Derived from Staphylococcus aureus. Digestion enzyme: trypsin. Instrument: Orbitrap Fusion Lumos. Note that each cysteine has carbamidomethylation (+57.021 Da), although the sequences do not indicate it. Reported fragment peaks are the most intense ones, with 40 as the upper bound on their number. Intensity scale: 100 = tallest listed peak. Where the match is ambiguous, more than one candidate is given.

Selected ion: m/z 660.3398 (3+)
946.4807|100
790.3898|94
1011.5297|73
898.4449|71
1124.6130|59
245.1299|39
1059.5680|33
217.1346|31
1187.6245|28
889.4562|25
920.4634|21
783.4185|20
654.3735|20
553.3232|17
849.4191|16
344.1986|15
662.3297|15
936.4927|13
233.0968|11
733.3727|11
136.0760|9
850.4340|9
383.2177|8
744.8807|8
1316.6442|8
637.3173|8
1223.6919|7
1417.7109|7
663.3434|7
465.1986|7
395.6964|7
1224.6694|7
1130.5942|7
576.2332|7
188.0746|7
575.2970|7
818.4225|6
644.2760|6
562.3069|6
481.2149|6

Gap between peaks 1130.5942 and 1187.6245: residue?
The interval measures 57.0303 and matches glycine (G), residue mass 57.0215.

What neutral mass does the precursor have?
1977.998 Da, where the mass equals 3 times (m/z − 1.00728).

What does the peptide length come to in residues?
It contains 19 residues.

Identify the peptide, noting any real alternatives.
PFVFATEGALGVGASHQYK - very high

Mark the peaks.
  136.08 imm. Y
  217.13 a2
  245.13 b2
  344.20 b3
  395.70 y7++
  562.31 b5
  575.30 y4
  662.33 y5
  733.37 y6
  744.88 y15++
  790.39 y7
  818.42 y16++
  849.42 b8
  889.46 y8
  920.46 b9
  946.48 y9
  1059.57 y10
  1130.59 y11
  1187.62 y12
  1417.71 y14

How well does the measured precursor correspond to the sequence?
The theoretical m/z is 660.3389, which gives an error of +1.4 ppm.

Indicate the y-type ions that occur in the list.
y4, y5, y6, y7, y8, y9, y10, y11, y12, y14, y15 and y16.